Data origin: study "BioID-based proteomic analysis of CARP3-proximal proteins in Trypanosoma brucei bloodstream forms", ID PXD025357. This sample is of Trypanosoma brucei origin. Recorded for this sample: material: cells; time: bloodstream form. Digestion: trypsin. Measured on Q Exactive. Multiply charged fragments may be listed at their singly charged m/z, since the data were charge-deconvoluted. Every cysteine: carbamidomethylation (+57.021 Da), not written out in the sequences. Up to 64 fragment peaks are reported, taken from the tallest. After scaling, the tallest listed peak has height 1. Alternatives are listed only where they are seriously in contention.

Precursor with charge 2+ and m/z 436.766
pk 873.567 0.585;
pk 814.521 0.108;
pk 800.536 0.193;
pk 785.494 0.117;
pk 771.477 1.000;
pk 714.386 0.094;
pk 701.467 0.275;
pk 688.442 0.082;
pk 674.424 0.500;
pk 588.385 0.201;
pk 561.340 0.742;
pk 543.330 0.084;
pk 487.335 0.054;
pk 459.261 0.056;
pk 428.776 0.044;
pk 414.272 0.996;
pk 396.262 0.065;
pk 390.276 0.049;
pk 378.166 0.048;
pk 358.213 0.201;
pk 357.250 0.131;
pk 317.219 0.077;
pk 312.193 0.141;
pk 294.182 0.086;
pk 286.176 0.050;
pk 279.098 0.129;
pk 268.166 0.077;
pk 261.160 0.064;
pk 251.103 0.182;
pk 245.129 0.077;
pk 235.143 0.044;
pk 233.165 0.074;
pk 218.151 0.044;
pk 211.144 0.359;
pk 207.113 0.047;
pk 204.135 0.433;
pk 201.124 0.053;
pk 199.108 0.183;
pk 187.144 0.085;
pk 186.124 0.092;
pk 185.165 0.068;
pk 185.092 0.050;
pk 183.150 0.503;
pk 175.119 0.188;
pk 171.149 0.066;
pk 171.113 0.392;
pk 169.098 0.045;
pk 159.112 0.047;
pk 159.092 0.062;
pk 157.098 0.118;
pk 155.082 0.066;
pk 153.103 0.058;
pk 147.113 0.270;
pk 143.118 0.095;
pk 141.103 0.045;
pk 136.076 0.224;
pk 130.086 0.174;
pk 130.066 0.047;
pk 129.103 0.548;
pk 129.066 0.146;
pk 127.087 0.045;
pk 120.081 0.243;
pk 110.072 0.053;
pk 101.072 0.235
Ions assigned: 147.11 (y1), 204.14 (y2), 317.22 (y3), 414.27 (y4), 561.34 (y5), 674.42 (y6), 771.48 (y7), 199.11 (b2), 312.19 (b3), 459.26 (b4), 129.10 (y1-H2O), 130.09 (y1-NH3), 186.12 (y2-H2O), 396.26 (y4-H2O), 294.18 (b3-H2O), 171.11 (a2), 183.15 (int. PL-CO), 211.14 (int. PL), 233.17 (int. LF-CO), 245.13 (int. FP), 261.16 (int. LF), 268.17 (int. PIG), 358.21 (int. PLF), 120.08 (imm F)
Ranked matches:
1. TPLFPIGK (confident)
Modifications: none | Calculated mass: 871.5167 Da | Bond coverage: 7 of 7 | Source protein: Inosine-adenosine-guanosine-nucleoside hydrolase (Tb03.27C5.420, Q57ZL6) | Species: Trypanosoma brucei | Order taken from the database: none